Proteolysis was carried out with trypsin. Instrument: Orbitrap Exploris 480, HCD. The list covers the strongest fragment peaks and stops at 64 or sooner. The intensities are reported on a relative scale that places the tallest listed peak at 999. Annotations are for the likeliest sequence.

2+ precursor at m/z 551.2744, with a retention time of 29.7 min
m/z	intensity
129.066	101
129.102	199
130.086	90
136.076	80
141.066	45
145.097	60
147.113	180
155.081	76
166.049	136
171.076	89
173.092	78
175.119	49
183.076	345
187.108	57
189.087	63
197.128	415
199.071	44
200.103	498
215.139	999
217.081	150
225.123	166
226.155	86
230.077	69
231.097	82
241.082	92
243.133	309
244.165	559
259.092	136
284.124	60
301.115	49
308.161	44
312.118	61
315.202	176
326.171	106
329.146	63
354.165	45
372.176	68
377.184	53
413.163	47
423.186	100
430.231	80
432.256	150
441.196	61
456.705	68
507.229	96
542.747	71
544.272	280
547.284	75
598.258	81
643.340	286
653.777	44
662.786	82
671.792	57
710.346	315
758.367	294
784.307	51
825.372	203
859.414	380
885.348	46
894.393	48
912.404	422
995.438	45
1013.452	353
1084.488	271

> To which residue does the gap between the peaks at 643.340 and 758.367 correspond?
That is a gap of 115.027, so it matches aspartate (D) (residue mass 115.027).

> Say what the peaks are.
129.102: y1-H2O, 130.086: y1-NH3, 147.113: y1, 215.139: a2, 225.123: b2-H2O, 226.155: y2-H2O, 243.133: b2, 244.165: y2, 284.124: internal DAP, 301.115: internal NDA, 315.202: y3, 326.171: b3-H2O, 329.146: internal DVN, 430.231: y4, 441.196: b4-H2O, 544.272: y5, 643.340: y6, 758.367: y7, 859.414: y8

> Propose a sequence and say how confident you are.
{"ELTDVNDAPK": 0.99}

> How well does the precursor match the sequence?
Theory gives m/z 551.2748; the error is then -0.7 ppm.

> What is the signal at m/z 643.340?
That peak, m/z 643.340, is y6: the last 6 residues (VNDAPK), charge 1+.

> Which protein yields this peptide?
Enzyme required for production of the extracellular factor (EF) 3-hydroxypalmitic acid methyl ester (3-OH PAME) (phcB, Q1LJ51), residues 117 to 126.